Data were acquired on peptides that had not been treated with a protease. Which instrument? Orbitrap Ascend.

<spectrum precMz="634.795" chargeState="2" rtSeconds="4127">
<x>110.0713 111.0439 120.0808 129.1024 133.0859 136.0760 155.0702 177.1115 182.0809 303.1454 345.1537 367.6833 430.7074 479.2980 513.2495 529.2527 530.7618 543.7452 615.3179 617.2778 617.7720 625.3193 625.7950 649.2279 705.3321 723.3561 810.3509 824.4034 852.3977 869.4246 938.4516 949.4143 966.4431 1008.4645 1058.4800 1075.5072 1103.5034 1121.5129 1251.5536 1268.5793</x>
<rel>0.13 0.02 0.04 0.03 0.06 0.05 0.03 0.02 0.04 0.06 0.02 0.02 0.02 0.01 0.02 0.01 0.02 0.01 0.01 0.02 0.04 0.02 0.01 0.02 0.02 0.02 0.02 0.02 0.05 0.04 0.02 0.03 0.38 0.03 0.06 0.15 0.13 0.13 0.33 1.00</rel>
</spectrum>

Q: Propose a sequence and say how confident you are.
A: NEFRASFNHF
ID confidence: confident

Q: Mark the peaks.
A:
1268.5793 precursor
966.4431 b8
1075.5072 a9
1103.5034 b9
110.0713 Imm-H
303.1454 y2
852.3977 b7
120.0808 Imm-F
949.4143 b8-NH3
1008.4645 y8-NH3
513.2495 y8 2+
705.3321 b6
938.4516 a8
824.4034 a7
430.7074 y7-H2O 2+
529.2527 b4-H2O
625.7950 precursor-H2O 2+
543.7452 b9-NH3 2+